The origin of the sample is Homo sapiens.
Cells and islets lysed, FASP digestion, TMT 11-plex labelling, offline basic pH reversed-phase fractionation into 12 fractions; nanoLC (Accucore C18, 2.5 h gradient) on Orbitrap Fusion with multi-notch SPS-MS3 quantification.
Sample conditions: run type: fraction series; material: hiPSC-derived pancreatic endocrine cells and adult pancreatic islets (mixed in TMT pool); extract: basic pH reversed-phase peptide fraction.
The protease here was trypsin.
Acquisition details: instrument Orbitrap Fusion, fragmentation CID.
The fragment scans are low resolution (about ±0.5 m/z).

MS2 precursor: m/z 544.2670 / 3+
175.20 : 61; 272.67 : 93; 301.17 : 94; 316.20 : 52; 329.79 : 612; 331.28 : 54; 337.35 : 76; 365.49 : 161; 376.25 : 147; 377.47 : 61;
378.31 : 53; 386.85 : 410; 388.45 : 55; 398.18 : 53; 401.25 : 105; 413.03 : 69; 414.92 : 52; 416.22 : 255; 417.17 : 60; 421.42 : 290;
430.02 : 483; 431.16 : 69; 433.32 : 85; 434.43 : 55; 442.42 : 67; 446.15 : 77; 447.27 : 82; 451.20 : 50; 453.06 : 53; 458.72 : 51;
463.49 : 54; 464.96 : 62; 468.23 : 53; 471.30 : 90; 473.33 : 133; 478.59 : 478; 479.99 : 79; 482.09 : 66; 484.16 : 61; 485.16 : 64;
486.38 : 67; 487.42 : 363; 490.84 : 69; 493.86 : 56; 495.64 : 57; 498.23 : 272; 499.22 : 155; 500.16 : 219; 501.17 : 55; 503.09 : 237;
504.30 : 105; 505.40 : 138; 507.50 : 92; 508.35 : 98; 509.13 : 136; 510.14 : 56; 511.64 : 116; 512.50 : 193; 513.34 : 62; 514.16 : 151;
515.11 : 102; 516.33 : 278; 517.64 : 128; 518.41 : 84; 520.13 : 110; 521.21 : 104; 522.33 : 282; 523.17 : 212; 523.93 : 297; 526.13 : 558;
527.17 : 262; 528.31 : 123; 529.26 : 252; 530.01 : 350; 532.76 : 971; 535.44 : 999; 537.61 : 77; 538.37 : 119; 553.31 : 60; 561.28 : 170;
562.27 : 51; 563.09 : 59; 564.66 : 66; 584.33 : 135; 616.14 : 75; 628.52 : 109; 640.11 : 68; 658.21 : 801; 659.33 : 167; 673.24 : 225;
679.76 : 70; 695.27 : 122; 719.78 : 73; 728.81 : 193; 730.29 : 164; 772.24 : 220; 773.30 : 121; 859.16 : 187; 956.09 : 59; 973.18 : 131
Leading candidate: (+229.16)-SVQEGENPDDGVR - very strong, 99%
Modifications: a TMT 6/10/11-plex tag on the N-terminus; Formula: C63[13C]4H108N19[15N]O27; Monoisotopic mass: 1629.7797 Da; Precursor error: -0.3 ppm; Matched intensity: 44%; Backbone bonds with an ion: 9 of 12; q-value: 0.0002; From protein: RNA-binding protein 34 (RBM34, P42696); Position in protein: 14-26; Organism: Homo sapiens; Order taken from the database: S1-V2, Q3-E4, G11-V12
Annotated peaks: y1 (175.20), y6++ (329.79), y3 (331.28), y7++ (386.85), b2-H2O (398.18), b2 (416.22), b2 M+1 (417.17), b6++ (430.02), y4 (446.15), y8++ (451.20), b7++ (487.42), a3 (516.33), b3-H2O (526.13), b3-H2O M+1 (527.17), b8++ or y10-H2O++ (535.44), prec-H2O+++ (538.37), y5 (561.28), y5 M+1 (562.27), b9-H2O++ (584.33), y6 (658.21), y6 M+1 (659.33), b4 (673.24), b12++ (728.81), b5 (730.29), y7 (772.24), y7 M+1 (773.30), b6 (859.16)